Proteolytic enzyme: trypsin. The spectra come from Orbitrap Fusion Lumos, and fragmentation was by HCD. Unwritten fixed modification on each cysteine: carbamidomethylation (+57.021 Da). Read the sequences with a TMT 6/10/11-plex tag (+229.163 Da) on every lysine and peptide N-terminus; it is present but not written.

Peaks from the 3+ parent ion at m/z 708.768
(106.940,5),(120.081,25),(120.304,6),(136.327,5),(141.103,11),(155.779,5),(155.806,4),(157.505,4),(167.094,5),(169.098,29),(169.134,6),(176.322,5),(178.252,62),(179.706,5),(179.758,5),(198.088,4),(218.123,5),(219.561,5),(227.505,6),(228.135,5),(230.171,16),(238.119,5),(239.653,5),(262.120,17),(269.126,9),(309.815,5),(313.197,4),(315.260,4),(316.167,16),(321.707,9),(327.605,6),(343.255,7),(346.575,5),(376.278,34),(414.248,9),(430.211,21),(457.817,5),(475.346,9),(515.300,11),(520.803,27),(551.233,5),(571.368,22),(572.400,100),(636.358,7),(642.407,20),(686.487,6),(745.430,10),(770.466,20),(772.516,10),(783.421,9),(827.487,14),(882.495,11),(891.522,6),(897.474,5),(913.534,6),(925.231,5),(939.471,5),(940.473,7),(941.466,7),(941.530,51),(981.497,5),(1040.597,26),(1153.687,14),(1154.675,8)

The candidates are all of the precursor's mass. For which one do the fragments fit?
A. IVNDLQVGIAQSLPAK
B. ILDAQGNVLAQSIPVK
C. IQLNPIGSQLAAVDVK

B fits best. Ion types: b and y; matched: 3 for A, 13 for B and 5 for C.

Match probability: 99%
Assigned peaks:
230.171  whole tag
315.260  a1
343.255  b1
376.278  y1
475.346  y2
571.368  b3
572.400  y3
642.407  b4
770.466  b5
772.516  y5
827.487  b6
891.522  y15^2
913.534  a7
941.530  b7
1040.597  b8
1153.687  b9